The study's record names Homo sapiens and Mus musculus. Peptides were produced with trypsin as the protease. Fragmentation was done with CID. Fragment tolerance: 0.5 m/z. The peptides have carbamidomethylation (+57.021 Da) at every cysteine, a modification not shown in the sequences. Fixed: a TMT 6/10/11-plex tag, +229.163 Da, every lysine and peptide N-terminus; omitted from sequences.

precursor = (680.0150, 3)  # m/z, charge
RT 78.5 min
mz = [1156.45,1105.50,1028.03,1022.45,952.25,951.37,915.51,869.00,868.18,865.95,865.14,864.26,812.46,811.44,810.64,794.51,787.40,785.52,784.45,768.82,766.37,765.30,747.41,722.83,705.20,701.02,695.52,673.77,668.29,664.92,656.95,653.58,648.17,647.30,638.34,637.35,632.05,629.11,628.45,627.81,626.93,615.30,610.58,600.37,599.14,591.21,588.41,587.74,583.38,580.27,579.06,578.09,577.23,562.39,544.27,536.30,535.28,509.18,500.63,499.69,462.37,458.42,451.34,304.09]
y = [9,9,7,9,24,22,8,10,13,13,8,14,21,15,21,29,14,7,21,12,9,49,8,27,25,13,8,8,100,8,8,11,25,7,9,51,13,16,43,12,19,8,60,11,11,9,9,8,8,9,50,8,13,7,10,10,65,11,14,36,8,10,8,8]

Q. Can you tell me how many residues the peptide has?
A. Peptide length = 15 residues.

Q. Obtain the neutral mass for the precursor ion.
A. (m/z − 1.00728) × 3 = 2037.023 Da.

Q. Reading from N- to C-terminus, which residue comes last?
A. It is arginine (R).

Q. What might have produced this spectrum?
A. TMDPLQTASVQWFER
Confidence in the match: 99%

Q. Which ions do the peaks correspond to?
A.
304.09  y(2)
499.69  b(7)-18^2
509.18  b(7)^2
535.28  b(8)-18^2
544.27  b(8)^2
562.39  y(9)^2
577.23  b(3)
587.74  b(9)^2
628.45  b(10)-18^2
637.35  y(4) or b(10)^2
673.77  y(11)-18^2
747.41  y(5)-18
765.30  y(5)
766.37  y(5) isotope
787.40  b(5)
794.51  b(12)^2
864.26  y(6)
865.14  y(6) isotope
868.18  b(13)^2
915.51  b(6)
951.37  y(7)
1022.45  y(8)
1105.50  y(9)-18

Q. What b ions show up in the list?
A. b3, b5, b6, b7, b8, b9, b12 and b13.

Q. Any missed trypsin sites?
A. There are none.